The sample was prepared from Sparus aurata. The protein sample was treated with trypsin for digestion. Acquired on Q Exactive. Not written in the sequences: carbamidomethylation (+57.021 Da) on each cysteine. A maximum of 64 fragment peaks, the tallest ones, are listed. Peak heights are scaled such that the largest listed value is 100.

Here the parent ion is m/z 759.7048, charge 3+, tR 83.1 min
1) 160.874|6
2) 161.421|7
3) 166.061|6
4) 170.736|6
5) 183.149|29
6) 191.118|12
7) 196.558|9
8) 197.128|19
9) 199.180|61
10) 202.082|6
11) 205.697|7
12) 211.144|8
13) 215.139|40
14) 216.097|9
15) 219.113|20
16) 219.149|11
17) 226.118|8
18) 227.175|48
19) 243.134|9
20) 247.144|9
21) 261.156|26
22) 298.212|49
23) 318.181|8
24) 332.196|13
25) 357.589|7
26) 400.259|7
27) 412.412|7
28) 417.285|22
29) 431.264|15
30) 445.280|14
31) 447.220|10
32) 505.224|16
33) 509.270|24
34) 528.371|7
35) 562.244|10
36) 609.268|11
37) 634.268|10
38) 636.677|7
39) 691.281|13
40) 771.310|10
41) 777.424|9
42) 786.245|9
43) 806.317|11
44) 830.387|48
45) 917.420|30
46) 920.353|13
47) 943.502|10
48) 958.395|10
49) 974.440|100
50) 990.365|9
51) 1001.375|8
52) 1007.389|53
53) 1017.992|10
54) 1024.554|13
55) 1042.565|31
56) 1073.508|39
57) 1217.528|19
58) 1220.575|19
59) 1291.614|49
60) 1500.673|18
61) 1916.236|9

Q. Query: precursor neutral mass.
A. 2276.093 Da, where the mass equals 3 times (m/z − 1.00728).

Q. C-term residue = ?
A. K = lysine.

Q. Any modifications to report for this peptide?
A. None.

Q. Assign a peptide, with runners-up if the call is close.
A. EIGNLLHPSVPISNDEDADNK (0.99)

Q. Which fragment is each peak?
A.
1007.389 y9
215.139 a2
1042.565 b10-H2O
261.156 y2
509.270 b5-H2O
1217.528 y11
1500.673 y14
691.281 y6
920.353 y8
609.268 y11++
806.317 y7
447.220 y4
943.502 b9-H2O
1017.992 y19++
562.244 y5
990.365 y9-NH3
243.134 b2
777.424 b7
Likely also present: IIAFVGSPVEDNEK, charge 2, m/z 759.40; its peaks: b2 227.175, b3 298.212, b4 445.280, y4 505.224, y5 634.268, y7 830.387, y8 917.420, y9 974.440, y10 1073.508, y11 1220.575, y12 1291.614